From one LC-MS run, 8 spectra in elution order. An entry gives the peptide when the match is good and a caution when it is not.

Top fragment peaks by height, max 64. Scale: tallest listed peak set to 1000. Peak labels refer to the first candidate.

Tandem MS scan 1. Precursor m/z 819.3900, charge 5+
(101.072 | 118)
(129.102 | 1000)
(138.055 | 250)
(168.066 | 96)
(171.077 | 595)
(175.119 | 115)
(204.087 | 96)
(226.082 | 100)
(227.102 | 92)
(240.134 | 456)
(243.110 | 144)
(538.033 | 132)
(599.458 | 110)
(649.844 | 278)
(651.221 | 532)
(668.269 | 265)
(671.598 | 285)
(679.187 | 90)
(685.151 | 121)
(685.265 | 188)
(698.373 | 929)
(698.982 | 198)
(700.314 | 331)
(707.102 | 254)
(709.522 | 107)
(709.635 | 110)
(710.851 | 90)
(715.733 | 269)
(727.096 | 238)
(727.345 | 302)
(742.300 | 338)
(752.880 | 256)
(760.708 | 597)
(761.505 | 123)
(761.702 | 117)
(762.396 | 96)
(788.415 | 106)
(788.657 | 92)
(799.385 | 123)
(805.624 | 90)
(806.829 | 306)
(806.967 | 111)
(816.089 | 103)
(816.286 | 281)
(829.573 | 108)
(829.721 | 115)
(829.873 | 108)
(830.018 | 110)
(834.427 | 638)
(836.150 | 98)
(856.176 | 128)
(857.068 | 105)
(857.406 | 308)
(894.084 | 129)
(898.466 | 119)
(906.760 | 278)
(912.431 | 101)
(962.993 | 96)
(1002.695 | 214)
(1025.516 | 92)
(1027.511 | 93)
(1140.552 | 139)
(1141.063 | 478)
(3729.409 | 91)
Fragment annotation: 175.119 is y1 +R, 649.844 is y12(2+), 698.373 is y13(2+) +P, 762.396 is y14(2+) +Q, 834.427 is y16(2+) +GS, 898.466 is y17(2+) +K, 962.993 is y18(2+) +E, 1027.511 is y19(2+) +E, 1140.552 is y21(2+) +PE, 760.708 is y21(3+), 857.068 is y24(3+) +SSD, 1025.516 is b9, 240.134 is b2-18, 101.072 is Q immonium, 857.406 is y24(3+) M+1
Putative IDs:
- EKPKEVAENQQN[Deamidated]QSSDPEEEKGSQPPPAAESQSSLRR (30%)
- EKPKEVAENQ[Deamidated]QNQSSDPEEEKGSQPPPAAESQSSLRR (15%)
- EKPKEVAENQQNQ[Deamidated]SSDPEEEKGSQPPPAAESQSSLRR (15%)
- EKPKEVAENQQ[Deamidated]NQSSDPEEEKGSQPPPAAESQSSLRR (15%)
The fragments leave the site open.

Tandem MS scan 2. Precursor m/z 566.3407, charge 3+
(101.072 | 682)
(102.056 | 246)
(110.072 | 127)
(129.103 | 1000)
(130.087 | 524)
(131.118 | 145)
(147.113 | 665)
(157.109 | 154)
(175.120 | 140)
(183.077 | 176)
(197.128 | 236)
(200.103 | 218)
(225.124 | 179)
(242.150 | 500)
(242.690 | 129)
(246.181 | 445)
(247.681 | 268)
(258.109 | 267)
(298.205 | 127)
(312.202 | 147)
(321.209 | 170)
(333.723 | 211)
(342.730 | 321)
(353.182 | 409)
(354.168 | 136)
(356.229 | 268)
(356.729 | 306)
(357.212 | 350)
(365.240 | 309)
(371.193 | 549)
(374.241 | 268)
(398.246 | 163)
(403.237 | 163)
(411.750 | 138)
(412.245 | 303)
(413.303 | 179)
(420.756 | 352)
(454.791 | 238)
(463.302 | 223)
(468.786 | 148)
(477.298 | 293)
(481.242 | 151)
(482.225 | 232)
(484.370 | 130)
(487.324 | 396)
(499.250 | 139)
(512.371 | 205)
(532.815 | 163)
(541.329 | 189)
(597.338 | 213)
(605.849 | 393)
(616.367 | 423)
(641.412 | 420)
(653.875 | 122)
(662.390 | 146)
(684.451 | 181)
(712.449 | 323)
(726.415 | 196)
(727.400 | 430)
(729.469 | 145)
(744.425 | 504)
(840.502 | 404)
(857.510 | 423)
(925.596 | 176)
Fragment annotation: 147.113 is y1 +K, 246.181 is y2 +V, 374.241 is y3 +Q, 487.324 is y4 +L, 616.367 is y5 +E, 744.425 is y6 +Q, 857.510 is y7 +L, 413.303 is b3 +RKK, 512.371 is b4 +V, 641.412 is b5 +E, 321.209 is b5(2+), 712.449 is b6 +A, 356.729 is b6(2+), 840.502 is b7 +Q, 420.756 is b7(2+), 477.298 is b8(2+) +L, 541.329 is b9(2+) +Q, 605.849 is b10(2+) +E, 662.390 is b11(2+) +L, 726.415 is b12(2+) +Q, 129.103 is y1-18, 130.087 is y1-17, 356.229 is y3-18, 357.212 is y3-17, 727.400 is y6-17, 247.681 is b4-18(2+), 312.202 is b5-18(2+), 411.750 is b7-18(2+), 412.245 is b7-17(2+), 468.786 is b8-17(2+), 532.815 is b9-17(2+), 597.338 is b10-17(2+), 653.875 is b11-17(2+), 484.370 is a4, 684.451 is a6, 200.103 is int AQ, 242.150 is int QL, 258.109 is int QE, 353.182 is int LQE-18, 371.193 is int LQE, 499.250 is int QLQE, 101.072 is Q immonium, 102.056 is E immonium
Putative IDs:
- RKKVEAQLQELQVK (99%)
Elemental formula: C74H133N23O22
Source protein: Myosin-9 (MYH9, P35579)
Protein positions: 1247-1260
Residues whose order the peaks leave open: R1-K3

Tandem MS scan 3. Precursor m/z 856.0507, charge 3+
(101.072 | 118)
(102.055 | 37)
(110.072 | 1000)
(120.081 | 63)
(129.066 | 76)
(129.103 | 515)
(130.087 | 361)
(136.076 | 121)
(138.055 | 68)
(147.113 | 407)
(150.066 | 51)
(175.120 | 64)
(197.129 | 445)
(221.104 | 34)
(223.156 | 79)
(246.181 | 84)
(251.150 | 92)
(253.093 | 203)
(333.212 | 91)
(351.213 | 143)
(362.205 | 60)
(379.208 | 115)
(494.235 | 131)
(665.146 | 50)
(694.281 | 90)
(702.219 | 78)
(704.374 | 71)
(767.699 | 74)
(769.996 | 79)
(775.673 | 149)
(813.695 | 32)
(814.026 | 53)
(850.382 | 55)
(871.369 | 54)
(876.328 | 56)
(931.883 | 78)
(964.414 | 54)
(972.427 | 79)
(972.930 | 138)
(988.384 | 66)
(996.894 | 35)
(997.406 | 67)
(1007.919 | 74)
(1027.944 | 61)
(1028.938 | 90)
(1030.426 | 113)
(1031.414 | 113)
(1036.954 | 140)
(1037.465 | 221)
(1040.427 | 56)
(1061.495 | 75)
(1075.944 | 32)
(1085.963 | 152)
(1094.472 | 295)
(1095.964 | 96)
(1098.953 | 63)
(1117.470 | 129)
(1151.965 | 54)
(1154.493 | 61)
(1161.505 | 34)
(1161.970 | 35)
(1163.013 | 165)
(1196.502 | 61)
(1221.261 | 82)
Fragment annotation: 147.113 is y1 +K, 246.181 is y2 +V, 333.212 is y3 +S, 704.374 is y6 +EIE, 972.427 is y15(2+), 1036.954 is y16(2+) +E, 1094.472 is y17(2+) +D, 1163.013 is y18(2+) +H, 775.673 is y18(3+), 129.066 is b2 +GA, 379.208 is b4 +LH, 494.235 is b5 +D, 931.883 is b15(2+), 1117.470 is b18(2+) +EIE, 129.103 is y1-18, 130.087 is y1-17, 1027.944 is y16-18(2+), 1085.963 is y17-17(2+), 1154.493 is y18-17(2+), 101.072 is a2, 351.213 is a4, 850.382 is prec-17(3+), 223.156 is int LH-28, 251.150 is int LH, 253.093 is int HD, 102.055 is E immonium, 110.072 is H immonium, 136.076 is Y immonium, 972.930 is y15(2+) M+1
Putative IDs:
- GALHDENTC[Carbamidomethyl]NRYC[Carbamidomethyl]RDEIESVK (90%)
Elemental formula: C103H164N34O39S2
Source protein: Integrin beta-3 (ITGB3, P05106)
Protein positions: 649-669
Residues whose order the peaks leave open: G1-A2, N7-D15, E16-E18

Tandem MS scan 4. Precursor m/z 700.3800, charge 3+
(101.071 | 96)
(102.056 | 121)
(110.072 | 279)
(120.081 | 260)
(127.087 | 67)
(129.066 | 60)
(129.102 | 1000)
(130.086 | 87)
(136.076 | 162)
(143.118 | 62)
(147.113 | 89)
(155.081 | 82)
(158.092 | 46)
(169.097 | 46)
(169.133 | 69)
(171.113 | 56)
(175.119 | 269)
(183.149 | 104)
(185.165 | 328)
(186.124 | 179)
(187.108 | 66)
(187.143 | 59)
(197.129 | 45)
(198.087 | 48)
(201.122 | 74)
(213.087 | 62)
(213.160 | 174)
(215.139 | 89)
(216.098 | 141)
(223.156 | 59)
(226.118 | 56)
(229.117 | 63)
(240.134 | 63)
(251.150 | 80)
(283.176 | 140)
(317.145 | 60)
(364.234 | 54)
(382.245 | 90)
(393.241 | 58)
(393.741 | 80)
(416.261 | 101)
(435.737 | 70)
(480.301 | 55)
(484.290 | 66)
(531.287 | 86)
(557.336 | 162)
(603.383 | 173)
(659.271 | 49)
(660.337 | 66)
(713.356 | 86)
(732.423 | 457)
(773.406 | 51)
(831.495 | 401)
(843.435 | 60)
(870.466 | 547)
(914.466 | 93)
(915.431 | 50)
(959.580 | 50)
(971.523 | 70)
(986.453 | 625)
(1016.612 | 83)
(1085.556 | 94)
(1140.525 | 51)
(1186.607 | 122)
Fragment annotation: 175.119 is y1 +R, 603.383 is y5, 732.423 is y6 +E, 831.495 is y7 +V, 959.580 is y8 +K, 480.301 is y8(2+), 1016.612 is y9 +G, 557.336 is y10(2+) +P, 659.271 is b6, 986.453 is b9 +VID, 1140.525 is b11 +PG, 158.092 is y1-17, 186.124 is y3-18(2+), 283.176 is int PGK, 382.245 is int PGKV, 484.290 is int DRVI, 102.056 is E immonium
Putative IDs:
- ASDNDRVIDPGKVETLTIR (90%)
Elemental formula: C88H151N27O32
Source protein: Toll-like receptor 2 (TLR2, O60603)
Protein positions: 297-315
Residues whose order the peaks leave open: A1-R6, V7-D9, T15-I18

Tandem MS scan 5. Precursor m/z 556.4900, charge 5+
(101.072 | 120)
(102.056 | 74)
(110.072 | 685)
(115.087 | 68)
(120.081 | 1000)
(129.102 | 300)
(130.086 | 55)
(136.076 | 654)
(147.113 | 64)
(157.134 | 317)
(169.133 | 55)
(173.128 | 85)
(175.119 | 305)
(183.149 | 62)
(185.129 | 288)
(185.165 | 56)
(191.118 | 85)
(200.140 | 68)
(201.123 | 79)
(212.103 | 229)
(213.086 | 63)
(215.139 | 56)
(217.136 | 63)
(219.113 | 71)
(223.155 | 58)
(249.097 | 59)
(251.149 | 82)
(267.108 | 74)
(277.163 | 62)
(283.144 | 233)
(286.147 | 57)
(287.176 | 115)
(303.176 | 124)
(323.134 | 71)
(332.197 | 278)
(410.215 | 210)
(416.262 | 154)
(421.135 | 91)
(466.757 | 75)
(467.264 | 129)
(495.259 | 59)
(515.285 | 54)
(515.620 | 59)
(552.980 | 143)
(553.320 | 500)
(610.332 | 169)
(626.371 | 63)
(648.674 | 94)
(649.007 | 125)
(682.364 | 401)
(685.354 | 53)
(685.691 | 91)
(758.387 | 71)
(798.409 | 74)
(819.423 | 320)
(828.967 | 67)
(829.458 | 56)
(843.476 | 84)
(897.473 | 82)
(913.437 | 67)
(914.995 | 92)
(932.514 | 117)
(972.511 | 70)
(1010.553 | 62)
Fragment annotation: 175.119 is y1 +R, 303.176 is y2 +Q, 416.262 is y3 +I, 553.320 is y4 +H, 277.163 is y4(2+), 682.364 is y5 +E, 819.423 is y6 +H, 410.215 is y6(2+), 932.514 is y7 +L, 466.757 is y7(2+), 515.285 is y12(3+), 828.967 is y13(2+) +I, 552.980 is y13(3+), 914.995 is y15(2+) +GD, 610.332 is y15(3+), 972.511 is y16(2+) +D, 648.674 is y16(3+), 185.129 is b2 +LA, 332.197 is b3 +F, 495.259 is b4 +Y, 286.147 is y2-17, 157.134 is a2, 467.264 is a4, 191.118 is int AF-28, 212.103 is int PN, 219.113 is int AF, 223.155 is int LH-28, 249.097 is int HE-18, 251.149 is int LH, 267.108 is int HE, 101.072 is Q immonium, 102.056 is E immonium, 110.072 is H immonium, 120.081 is F immonium, 136.076 is Y immonium, 515.620 is y12(3+) M+1, 649.007 is y16(3+) M+1
Putative IDs:
- LAFYPNQDGDILRDQVLHEHIQR via the M+1 peak (90%)
Elemental formula: C123H189N37O37
Source protein: GTPase-activating protein and VPS9 domain-containing protein 1 (GAPVD1, Q14C86)
Protein positions: 1328-1350
Residues whose order the peaks leave open: L1-A2, P5-Q7, G9-D10, L12-V16

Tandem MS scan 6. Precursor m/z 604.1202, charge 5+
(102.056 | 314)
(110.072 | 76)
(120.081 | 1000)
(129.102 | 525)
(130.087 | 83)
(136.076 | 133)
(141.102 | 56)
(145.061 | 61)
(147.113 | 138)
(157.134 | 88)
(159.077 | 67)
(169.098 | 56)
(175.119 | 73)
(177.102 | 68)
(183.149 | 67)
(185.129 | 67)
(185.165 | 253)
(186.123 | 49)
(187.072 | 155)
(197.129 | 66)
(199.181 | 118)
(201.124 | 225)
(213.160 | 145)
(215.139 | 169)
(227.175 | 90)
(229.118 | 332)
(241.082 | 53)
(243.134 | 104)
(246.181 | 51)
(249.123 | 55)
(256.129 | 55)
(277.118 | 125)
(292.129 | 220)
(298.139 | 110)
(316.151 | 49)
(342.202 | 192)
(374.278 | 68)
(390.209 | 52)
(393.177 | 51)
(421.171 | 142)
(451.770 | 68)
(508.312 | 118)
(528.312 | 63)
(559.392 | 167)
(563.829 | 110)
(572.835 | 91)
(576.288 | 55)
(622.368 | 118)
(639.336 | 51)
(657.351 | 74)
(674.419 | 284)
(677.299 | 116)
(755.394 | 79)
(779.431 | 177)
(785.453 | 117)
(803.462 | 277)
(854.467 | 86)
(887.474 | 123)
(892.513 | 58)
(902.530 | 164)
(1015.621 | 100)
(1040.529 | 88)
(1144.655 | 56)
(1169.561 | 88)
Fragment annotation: 147.113 is y1 +K, 246.181 is y2 +V, 374.278 is y3 +K, 559.392 is y5 +GK, 674.419 is y6 +N[Deamidated], 803.462 is y7 +E, 902.530 is y8 +V, 451.770 is y8(2+), 1015.621 is y9 +L, 508.312 is y9(2+), 1144.655 is y10 +E, 572.835 is y10(2+), 622.368 is y11(2+) +V, 145.061 is b2 +SG, 292.129 is b3 +F, 421.171 is b4 +E, 129.102 is y1-18, 130.087 is y1-17, 785.453 is y7-18, 563.829 is y10-18(2+), 393.177 is a4, 141.102 is int PA-28, 157.134 is int AI-28, 159.077 is int AS, 169.098 is int PA, 185.129 is int AI, 185.165 is int IV-28, 186.123 is int GK, 187.072 is int GE, 201.124 is int SL, 213.160 is int IV, 215.139 is int EL-28, 229.118 is int EV, 243.134 is int EL, 249.123 is int FE-28, 256.129 is int PAS, 277.118 is int FE, 298.139 is int EPA, 342.202 is int IVE, 102.056 is E immonium, 120.081 is F immonium
Putative IDs:
- SGFEPASLKEEVGEEAIVELVEN[Deamidated]GKKVK (90%)
Elemental formula: C133H218N32O47
Source protein: Myosin-9 (MYH9, P35579)
Protein positions: 39-66
Residues whose order the peaks leave open: S1-G2, P5-I17, G24-K25
Likely also present: DRYGGQPLFSEKFPTLWSGAR [z=4] - 175.119 is y1, 390.209 is y4, 576.288 is y5, 677.299 is b6, 887.474 is y8

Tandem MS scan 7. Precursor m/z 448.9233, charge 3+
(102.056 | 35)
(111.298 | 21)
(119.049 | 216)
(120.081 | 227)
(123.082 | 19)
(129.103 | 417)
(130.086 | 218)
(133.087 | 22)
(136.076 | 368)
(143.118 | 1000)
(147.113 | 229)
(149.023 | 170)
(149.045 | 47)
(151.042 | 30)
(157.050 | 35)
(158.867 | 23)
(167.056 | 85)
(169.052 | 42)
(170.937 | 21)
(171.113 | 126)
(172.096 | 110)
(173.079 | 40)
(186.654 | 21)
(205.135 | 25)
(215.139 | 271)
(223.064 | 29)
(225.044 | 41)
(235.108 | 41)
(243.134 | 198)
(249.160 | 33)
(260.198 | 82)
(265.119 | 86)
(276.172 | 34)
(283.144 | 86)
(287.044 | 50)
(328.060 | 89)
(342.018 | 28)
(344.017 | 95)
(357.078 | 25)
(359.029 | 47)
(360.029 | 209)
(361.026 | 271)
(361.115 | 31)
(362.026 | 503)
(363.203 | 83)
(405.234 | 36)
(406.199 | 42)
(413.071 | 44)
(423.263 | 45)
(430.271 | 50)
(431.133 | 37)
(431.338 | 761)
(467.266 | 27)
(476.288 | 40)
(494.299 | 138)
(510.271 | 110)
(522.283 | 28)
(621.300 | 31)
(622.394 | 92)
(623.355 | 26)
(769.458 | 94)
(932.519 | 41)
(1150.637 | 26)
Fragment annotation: 147.113 is y1 +K, 260.198 is y2 +I, 423.263 is y3 +Y, 494.299 is y4 +A, 622.394 is y5 +K, 769.458 is y6 +F, 932.519 is y7 +Y, 171.113 is b2 +GL, 129.103 is y1-18, 130.086 is y1-17, 476.288 is y4-18, 522.283 is y8-18(2+), 143.118 is a2, 363.203 is int KAY, 406.199 is int LEY, 510.271 is int YFKA, 102.056 is E immonium, 120.081 is F immonium, 136.076 is Y immonium
Putative IDs:
- GLLEYFKAYIK (99%)
Elemental formula: C67H101N13O16
Source protein: Atlastin-3 (ATL3, Q6DD88)
Protein positions: 320-330
Residues whose order the peaks leave open: G1-L2, L3-E4

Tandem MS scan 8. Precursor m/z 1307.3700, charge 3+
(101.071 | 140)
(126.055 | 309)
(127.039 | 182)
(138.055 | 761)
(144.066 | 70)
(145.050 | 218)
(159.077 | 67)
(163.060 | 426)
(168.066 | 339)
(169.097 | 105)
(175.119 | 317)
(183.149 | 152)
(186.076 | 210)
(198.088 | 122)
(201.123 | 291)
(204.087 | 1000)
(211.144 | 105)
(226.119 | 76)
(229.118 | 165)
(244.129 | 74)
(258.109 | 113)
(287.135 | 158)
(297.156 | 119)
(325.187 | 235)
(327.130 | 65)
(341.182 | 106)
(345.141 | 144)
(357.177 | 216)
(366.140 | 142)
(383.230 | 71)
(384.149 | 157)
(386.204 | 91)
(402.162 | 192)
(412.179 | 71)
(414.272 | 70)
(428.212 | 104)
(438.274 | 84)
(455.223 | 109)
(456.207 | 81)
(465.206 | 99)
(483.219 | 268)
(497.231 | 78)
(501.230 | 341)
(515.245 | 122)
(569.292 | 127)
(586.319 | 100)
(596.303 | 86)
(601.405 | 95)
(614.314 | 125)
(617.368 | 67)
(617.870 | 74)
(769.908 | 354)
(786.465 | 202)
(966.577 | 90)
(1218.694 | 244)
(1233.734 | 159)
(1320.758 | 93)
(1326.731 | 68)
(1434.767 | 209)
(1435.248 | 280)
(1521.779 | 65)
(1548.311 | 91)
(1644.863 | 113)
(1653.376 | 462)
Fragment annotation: 175.119 is y1 +R, 786.465 is y6, 769.908 is y13(2+), 1218.694 is y22(2+), 1326.731 is y24(2+) +TD, 1434.767 is y26(2+) +SE, 1548.311 is y28(2+) +NI, 244.129 is b3 +VGS, 386.204 is b5 +AA, 501.230 is b6 +D, 614.314 is b7 +I, 1521.779 is y13-17, 226.119 is b3-18, 297.156 is b4-18, 483.219 is b6-18, 596.303 is b7-18, 586.319 is a7, 258.109 is int AAD, 287.135 is int GSAA, 325.187 is int PIN, 345.141 is int SAAD, 438.274 is int IPIN
Putative IDs:
- VGSAADIPINISETDLSLLTATVVPPSGREEPC[Carbamidomethyl]LLKR via the M+1 peak (90%)
Elemental formula: C170H288N46O57S
Source protein: Filamin-A (FLNA, P21333)
Protein positions: 1965-2001
Residues whose order the peaks leave open: V1-S3, P8-I9, N10-I11, S12-E13, T14-D15, L16-V24, P25-E31, P32-K36

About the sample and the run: Material from Homo sapiens was analysed. Sample conditions: material: peripheral blood mononuclear cells; treatment: inflammatory stimulation; extract: cytoplasmic protein fraction; method: Q Exactive, shotgun LC-MS/MS. The digestion used trypsin. Ions fragmented via HCD.